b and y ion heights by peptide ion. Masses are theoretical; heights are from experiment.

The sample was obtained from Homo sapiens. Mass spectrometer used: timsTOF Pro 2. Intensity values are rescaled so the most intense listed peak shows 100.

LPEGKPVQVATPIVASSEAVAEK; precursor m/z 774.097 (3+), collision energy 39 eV
397.208 <49> = b4
510.298 <25> = b10++
517.298 <75> = y5
525.303 <64> = b5
552.301 <69> = y11++
560.822 <54> = b11++
600.827 <65> = y12++
609.348 <57> = b12++
646.341 <47> = y6
651.351 <46> = y13++
665.890 <59> = b13++
686.870 <19> = y14++
721.424 <29> = b7
733.373 <45> = y7
736.404 <56> = y15++
750.943 <38> = b15++
794.459 <56> = b16++
820.405 <48> = y8
849.483 <17> = b8
891.442 <39> = y9
948.551 <36> = b9
990.510 <55> = y10
1019.588 <41> = b10
1055.573 <53> = y21++
1103.594 <85> = y11
1104.099 <100> = y22++
1120.636 <30> = b11
1200.647 <38> = y12
1301.695 <68> = y13

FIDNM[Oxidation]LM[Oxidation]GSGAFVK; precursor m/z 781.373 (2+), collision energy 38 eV
393.250 <78> = y3
521.308 <48> = y5
665.362 <100> = y7
750.349 <62> = b6
812.397 <32> = y8
925.481 <56> = y9
1169.497 <58> = b11
1301.586 <50> = y12

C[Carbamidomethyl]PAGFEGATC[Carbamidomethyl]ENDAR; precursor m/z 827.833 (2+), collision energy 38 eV
246.156 <46> = y2
329.128 <100> = b3
386.149 <40> = b4
475.226 <29> = y4
533.218 <70> = b5
604.269 <25> = y5
662.260 <73> = b6
719.282 <45> = b7
764.299 <49> = y6
865.347 <58> = y7
936.384 <56> = y8
993.405 <66> = y9
1122.448 <23> = y10
1269.516 <77> = y11
1326.538 <34> = y12
1397.575 <17> = y13
1409.510 <18> = b13

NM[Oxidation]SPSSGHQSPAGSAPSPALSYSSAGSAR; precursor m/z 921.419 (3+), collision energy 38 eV
262.086 <48> = b2
349.118 <69> = b3
390.210 <29> = y4
461.247 <34> = y5
515.206 <62> = b10++
533.202 <75> = b5
548.279 <21> = y6
583.794 <17> = y12++
635.311 <56> = y7
671.278 <59> = b14++
675.836 <82> = y14++
706.797 <100> = b15++
711.355 <62> = y15++
755.323 <19> = b16++
798.374 <56> = y8
798.839 <93> = b17++
882.884 <45> = b19++
885.406 <66> = y9
939.426 <38> = b20++
942.373 <56> = b9
998.490 <45> = y10
1029.405 <53> = b10
1069.527 <13> = y11
1151.506 <32> = b24++
1166.580 <47> = y12
1251.086 <51> = y27++
1350.665 <5> = y14
1412.586 <41> = b15

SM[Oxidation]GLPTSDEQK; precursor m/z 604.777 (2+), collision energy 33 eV
292.096 <69> = b3
404.214 <71> = y3
405.180 <78> = b4
606.273 <33> = y5
707.321 <41> = y6
804.373 <74> = y7
805.340 <72> = b8
917.457 <26> = y8
934.382 <94> = b9
974.479 <100> = y9
1062.441 <60> = b10

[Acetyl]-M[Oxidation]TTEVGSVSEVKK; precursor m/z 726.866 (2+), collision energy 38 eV
374.276 <100> = y3
590.351 <58> = y5
620.260 <57> = b5
677.281 <41> = b6
689.419 <70> = y6
776.451 <79> = y7
833.473 <63> = y8
932.541 <46> = y9
950.414 <33> = b9
1061.584 <58> = y10

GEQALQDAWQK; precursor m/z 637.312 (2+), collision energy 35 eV
315.130 <100> = b3
386.167 <31> = b4
461.251 <73> = y3
532.288 <57> = y4
627.310 <66> = b6
647.315 <91> = y5
775.373 <34> = y6
813.374 <94> = b8
888.457 <66> = y7
959.495 <48> = y8
1087.553 <16> = y9

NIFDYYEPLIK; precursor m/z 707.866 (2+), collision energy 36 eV
375.203 <46> = b3
470.334 <48> = y4
490.230 <69> = b4
599.376 <50> = y5
762.440 <33> = y6
925.503 <34> = y7
1040.530 <100> = y8
1187.598 <49> = y9

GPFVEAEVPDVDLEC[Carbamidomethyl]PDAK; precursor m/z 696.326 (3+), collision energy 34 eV
218.150 <43> = y2
401.218 <22> = b4
430.230 <59> = y4
523.745 <59> = y9++
530.261 <38> = b5
590.260 <46> = y5
601.298 <44> = b6
629.785 <100> = y11++
719.303 <69> = y6
730.341 <67> = b7
829.409 <58> = b8
832.387 <38> = y7
926.462 <31> = b9
947.414 <49> = y8
1161.509 <28> = y10
1255.584 <26> = b12
1258.562 <47> = y11

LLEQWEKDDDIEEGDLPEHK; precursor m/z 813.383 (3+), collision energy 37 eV
284.172 <91> = y2
356.218 <48> = b3
484.277 <56> = b4
510.267 <57> = y4
583.788 <52> = y10++
623.351 <50> = y5
670.356 <11> = b5
698.815 <5> = y12++
738.378 <66> = y6
756.328 <91> = y13++
757.854 <84> = b12++
795.400 <73> = y7
822.375 <67> = b13++
884.897 <60> = y15++
908.400 <40> = b15++
924.442 <100> = y8
927.493 <36> = b7
964.942 <60> = b16++
977.937 <56> = y16++
1053.485 <51> = y9
1106.487 <84> = y18++
1157.547 <38> = b9
1163.030 <4> = y19++
1272.574 <44> = b10
1385.658 <24> = b11